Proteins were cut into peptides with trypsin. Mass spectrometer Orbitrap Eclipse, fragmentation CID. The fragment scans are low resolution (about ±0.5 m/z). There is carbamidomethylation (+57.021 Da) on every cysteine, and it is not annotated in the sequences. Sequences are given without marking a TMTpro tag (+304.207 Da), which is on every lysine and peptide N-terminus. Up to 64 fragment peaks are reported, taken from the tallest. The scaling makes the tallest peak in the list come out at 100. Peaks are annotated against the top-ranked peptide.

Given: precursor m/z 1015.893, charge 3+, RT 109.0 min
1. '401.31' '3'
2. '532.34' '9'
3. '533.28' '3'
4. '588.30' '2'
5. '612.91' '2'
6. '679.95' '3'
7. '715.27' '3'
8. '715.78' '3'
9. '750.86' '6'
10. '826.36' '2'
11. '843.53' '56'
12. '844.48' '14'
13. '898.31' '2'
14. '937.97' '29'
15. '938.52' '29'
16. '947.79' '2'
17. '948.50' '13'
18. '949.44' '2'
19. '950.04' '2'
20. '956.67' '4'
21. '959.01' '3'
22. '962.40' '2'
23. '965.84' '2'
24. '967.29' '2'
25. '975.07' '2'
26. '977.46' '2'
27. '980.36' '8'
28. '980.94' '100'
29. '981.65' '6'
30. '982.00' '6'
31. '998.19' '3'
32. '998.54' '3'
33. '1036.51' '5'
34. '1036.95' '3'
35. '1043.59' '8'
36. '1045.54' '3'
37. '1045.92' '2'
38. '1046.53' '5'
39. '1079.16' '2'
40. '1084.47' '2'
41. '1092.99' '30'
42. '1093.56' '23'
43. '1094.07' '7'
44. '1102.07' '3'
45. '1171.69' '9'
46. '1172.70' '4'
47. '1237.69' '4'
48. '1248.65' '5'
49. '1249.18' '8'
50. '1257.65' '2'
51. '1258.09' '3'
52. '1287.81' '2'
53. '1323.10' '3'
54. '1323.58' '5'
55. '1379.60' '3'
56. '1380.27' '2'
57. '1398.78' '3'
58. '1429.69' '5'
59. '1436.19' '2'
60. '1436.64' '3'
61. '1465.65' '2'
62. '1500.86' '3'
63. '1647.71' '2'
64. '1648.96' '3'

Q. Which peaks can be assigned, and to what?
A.
y3: 401.31
y4: 532.34
y7: 843.53
y8: 956.67
y9: 1043.59
y10: 1171.69
y12: 1398.78
b6: 948.50
b7: 1045.54
b9: 1287.81
b11: 1429.69
b12: 1500.86
b12²⁺: 750.86
b15²⁺: 937.97
b18²⁺: 1102.07
b21²⁺: 1257.65
b22²⁺: 1323.10
b24²⁺: 1436.19
b17-H2O²⁺: 1036.51
b18-H2O²⁺: 1092.99
b21-H2O²⁺: 1248.65
y4 13C: 533.28
b6 13C: 949.44
y10 13C: 1172.70

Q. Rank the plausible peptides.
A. VDTEAQPELAAAFNIQSIPTLMIIR
Reliability: 0.99

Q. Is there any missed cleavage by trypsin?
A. Zero.

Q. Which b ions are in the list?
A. b6, b7, b9, b11, b12, b15, b18, b21, b22 and b24.